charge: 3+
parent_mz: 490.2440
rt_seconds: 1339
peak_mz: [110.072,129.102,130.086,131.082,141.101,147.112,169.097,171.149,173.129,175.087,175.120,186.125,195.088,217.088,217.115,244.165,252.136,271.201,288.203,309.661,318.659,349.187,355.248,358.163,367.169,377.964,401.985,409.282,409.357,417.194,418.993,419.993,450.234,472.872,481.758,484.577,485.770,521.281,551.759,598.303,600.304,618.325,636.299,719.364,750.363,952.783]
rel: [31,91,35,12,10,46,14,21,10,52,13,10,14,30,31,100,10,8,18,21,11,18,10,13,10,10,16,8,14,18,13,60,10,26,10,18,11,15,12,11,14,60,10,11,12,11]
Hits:
* HGKPTDNTPATW(+15.99)K (0.90)
Mods: oxidation on W12 | Intensity explained: 46% | From protein: H/ACA ribonucleoprotein complex subunit DKC1 (Dkc1, Q9ESX5) | Position in protein: 401-413 | Species: Mus musculus | Neutral mass: 1467.710 Da
Annotation:
- 110.07: immonium H
- 129.10: y1-H2O
- 130.09: y1-NH3
- 147.11: y1
- 195.09: b2
- 252.14: b5-H2O++
- 309.66: y5++
- 318.66: b6++
- 349.19: y2
- 367.17: b7-NH3++
- 417.19: b8-H2O++
- 450.23: y3
- 484.58: precursor-NH3+++
- 521.28: b5
- 551.76: b11-H2O++
- 600.30: y5-H2O
- 618.33: y5
- 636.30: b6
- 719.36: y6
- 750.36: b7

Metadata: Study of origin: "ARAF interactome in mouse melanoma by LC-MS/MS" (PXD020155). The sample was taken from Mus musculus. The sample: strain: NRAS-mutated mouse melanoma cells; material: cultured melanoma cells; medium: HAM F-12 with 10% fetal bovine serum; extract: anti-ARAF immunoprecipitation, on-bead tryptic digest. The protein sample was treated with trypsin for digestion. Acquisition details: instrument Q Exactive HF-X, fragmentation HCD.